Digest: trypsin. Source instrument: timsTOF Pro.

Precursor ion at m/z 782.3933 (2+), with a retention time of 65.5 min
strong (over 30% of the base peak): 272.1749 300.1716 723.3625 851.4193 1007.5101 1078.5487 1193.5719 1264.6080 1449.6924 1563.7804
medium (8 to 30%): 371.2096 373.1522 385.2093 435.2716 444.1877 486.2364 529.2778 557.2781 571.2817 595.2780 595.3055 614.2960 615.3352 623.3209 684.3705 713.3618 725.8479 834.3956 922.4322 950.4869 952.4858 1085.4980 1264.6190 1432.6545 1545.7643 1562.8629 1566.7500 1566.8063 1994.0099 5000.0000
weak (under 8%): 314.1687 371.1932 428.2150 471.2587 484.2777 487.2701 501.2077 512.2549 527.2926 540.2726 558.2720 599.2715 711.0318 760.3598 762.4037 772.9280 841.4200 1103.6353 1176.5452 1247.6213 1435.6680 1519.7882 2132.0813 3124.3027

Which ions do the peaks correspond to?
435.2716 y3 +FLR, 595.3055 y4 +C(+57.02), 723.3625 y5 +Q, 851.4193 y6 +Q, 950.4869 y7 +V, 1007.5101 y8 +G, 1078.5487 y9 +A, 1193.5719 y10 +D, 1264.6080 y11 +A, 725.8479 y12 2+ +W, 300.1716 b2 +LW, 371.2096 b3 +A, 486.2364 b4 +D, 557.2781 b5 +A, 614.2960 b6 +G, 713.3618 b7 +V, 841.4200 b8 +Q, 834.3956 y6-NH3, 1176.5452 y10-NH3, 272.1749 a2, 529.2778 a5, 1563.7804 parent, 373.1522 internal-WAD, 444.1877 internal-WADA

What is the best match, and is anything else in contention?
LWADAGVQQC(+57.02)FLR - high